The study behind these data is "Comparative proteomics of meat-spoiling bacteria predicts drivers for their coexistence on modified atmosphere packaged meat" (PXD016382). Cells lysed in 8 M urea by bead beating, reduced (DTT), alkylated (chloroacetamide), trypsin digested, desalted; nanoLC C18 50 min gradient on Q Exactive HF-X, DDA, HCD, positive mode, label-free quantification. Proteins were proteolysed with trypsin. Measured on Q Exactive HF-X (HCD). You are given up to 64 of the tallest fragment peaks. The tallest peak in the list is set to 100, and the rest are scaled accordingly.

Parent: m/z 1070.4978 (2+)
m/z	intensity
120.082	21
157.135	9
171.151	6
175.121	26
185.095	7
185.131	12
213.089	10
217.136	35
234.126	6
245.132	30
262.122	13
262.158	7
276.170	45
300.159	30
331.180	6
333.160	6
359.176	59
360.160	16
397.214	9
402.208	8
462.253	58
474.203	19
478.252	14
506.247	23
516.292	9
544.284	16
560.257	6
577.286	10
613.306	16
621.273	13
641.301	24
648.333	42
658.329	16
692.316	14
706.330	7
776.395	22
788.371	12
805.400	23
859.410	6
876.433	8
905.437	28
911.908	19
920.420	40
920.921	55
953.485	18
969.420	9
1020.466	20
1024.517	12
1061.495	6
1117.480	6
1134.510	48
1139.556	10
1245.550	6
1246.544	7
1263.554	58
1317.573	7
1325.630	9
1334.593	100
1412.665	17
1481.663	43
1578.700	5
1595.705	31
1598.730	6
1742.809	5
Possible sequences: {"LADPFNFAENDEQWWTR via the M+1 peak": "high"}
PTMs: none
Formula: C98H131N25O30
Calculated monoisotopic mass: 2137.9494 Da
Explained intensity: 85%
Cleavages seen: 15 of 16
Precursor neutral mass: 2138.981 Da (M+1 peak)
Residues whose order the peaks leave open: L1-A2
Assignments: immonium F at 120.08 | a(2) at 157.14 | y(1) at 175.12 | internal DP-CO at 185.10 | b(2) at 185.13 | internal DP at 213.09 | internal PF-CO at 217.14 | internal FN-CO at 234.13 | internal PF at 245.13 | internal FN at 262.12 | y(2) at 276.17 | b(3) at 300.16 | internal NFA at 333.16 | internal PFN at 359.18 | internal DPF at 360.16 | b(4) at 397.21 | y(3) at 462.25 | internal DPFN at 474.20 | internal PFNF at 506.25 | b(5) at 544.28 | internal PFNFA at 577.29 | b(6)-NH3 at 641.30 | y(4) at 648.33 | b(6) at 658.33 | internal PFNFAE at 706.33 | y(5) at 776.40 | b(7)-NH3 at 788.37 | b(7) at 805.40 | b(8)-NH3 at 859.41 | b(8) at 876.43 | y(6) at 905.44 | y(14)-NH3++ at 911.91 | y(14)++ at 920.42 | y(14)++ iso1 at 920.92 | y(15)-NH3++ at 969.42 | y(7) at 1020.47 | y(8)-NH3 at 1117.48 | y(8) at 1134.51 | y(9)-H2O at 1245.55 | y(9)-H2O iso1 at 1246.54 | y(9) at 1263.55 | y(10)-NH3 at 1317.57 | y(10) at 1334.59 | y(11) at 1481.66 | y(12) at 1595.71